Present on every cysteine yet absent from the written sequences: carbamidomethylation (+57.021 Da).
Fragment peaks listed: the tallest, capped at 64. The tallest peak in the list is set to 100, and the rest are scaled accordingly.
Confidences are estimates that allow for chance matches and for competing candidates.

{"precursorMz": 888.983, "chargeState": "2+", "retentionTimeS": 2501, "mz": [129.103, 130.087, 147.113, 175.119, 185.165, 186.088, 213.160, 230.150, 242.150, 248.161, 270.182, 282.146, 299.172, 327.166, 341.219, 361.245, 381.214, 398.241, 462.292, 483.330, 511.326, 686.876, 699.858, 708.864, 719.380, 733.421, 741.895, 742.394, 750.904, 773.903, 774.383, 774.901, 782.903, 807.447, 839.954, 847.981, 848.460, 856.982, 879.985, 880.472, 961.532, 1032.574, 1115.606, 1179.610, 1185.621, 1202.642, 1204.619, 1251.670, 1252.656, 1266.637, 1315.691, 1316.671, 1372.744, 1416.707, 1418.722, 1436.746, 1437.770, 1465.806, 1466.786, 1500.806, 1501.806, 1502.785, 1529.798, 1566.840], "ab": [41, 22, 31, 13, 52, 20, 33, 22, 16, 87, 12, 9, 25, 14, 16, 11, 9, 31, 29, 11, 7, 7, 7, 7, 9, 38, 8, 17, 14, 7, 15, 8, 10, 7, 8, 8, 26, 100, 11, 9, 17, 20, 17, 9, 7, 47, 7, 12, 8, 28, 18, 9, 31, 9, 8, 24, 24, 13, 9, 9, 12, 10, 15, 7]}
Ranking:
1. VLQGLSM[+15.9949]AIDRDTITK [secure, 99%]
Elemental formula: C75H133N21O26S | Calculated mass: 1775.9451 Da | Matched intensity: 82% | Neutral mass: 1775.951 Da
Assigned peaks: y1 at 147.113; y2 at 248.161; y3 at 361.245; y4 at 462.292; y6 at 733.421; y7 at 848.460; y8 at 961.532; y9 at 1032.574; y10 at 1179.610; y11 at 1266.637; y13 at 1436.746; y14^2 at 782.903; b2 at 213.160; b3 at 341.219; b4 at 398.241; b5 at 511.326; b13 at 1416.707; b13^2 at 708.864; b14 at 1529.798; y1-H2O at 129.103; y1-NH3 at 130.087; y2-H2O at 230.150; y10-CH4SO at 1115.606; y11-CH4SO at 1202.642; y13-CH4SO at 1372.744; y13-H2O at 1418.722; y14-CH4SO at 1500.806; y14-CH4SO^2 at 750.904; y14-H2O^2 at 773.903; y14-NH3^2 at 774.383; b4-NH3 at 381.214; b12-CH4SO at 1251.670; b13-H2O^2 at 699.858; b14-CH4SO at 1465.806; a2 at 185.165; a5 at 483.330; a14 at 1501.806; parent-CH4SO^2 at 856.982; parent-H2O^2 at 879.985; parent-NH3^2 at 880.472; int(QG) at 186.088; int(LQ) at 242.150; int(LQG) at 299.172

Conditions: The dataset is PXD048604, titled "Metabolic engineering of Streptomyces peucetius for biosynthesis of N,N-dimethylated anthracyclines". This one is from Streptomyces peucetius subsp. caesius. Proteolysis was carried out with trypsin. Note that the data were acquired on Q Exactive HF with HCD fragmentation.